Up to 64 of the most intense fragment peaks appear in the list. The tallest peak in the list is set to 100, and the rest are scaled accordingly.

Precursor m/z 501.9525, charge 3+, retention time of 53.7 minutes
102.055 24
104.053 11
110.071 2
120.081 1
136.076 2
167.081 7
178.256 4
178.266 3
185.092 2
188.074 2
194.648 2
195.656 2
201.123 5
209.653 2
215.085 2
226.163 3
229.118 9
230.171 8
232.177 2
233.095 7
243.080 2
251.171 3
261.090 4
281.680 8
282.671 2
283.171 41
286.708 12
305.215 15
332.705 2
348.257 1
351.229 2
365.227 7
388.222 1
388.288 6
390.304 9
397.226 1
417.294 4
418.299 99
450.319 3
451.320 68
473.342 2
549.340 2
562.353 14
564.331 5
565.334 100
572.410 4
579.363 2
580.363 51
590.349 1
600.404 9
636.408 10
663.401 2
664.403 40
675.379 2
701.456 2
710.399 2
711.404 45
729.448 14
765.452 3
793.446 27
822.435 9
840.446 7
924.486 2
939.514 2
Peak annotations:
451.32 y(1) +K[TMTpro]
226.16 y(1)++
580.36 y(2) +E
711.40 y(3) +M
840.45 y(4) +E
939.51 y(5) +V
418.30 b(1) +[TMTpro]-L
565.33 b(2) +M[Oxidation]
664.40 b(3) +V
793.45 b(4) +E
924.49 b(5) +M
562.35 y(2)-H2O
281.68 y(2)-H2O++
822.44 y(4)-H2O
600.40 b(3)-CH4SO
729.45 b(4)-CH4SO
390.30 a(1)
636.41 a(3)
765.45 a(4)
201.12 internal-VE-CO
229.12 internal-VE
233.10 internal-EM-CO
243.08 internal-EM-H2O
261.09 internal-EM
102.06 Imm-E
104.05 Imm-M
305.22 tag ion
Best match: [TMTpro]-LM[Oxidation]VEMEK[TMTpro]
Probability: 0.99
Modified residues: a TMTpro tag on the N-terminus, oxidation on M2 and a TMTpro tag on K7
Elemental formula: C53[13C]14H116N10[15N]4O19S2
Calculated monoisotopic mass: 1502.8334 Da
Mass error: +1.5 ppm
Explained intensity: 80%
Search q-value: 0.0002
Protein: Creatine kinase M-type (Ckm, P07310)
Residues: 359-365
Species: Mus musculus
Measured neutral mass: 1502.836 Da

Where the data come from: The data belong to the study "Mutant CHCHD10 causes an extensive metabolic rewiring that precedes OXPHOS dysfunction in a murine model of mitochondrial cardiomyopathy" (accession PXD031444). The sample was sourced from Mus musculus. Experimental condition: material: heart. Cleavage enzyme: trypsin. Fragmentation by HCD; spectra measured on Orbitrap Fusion Lumos.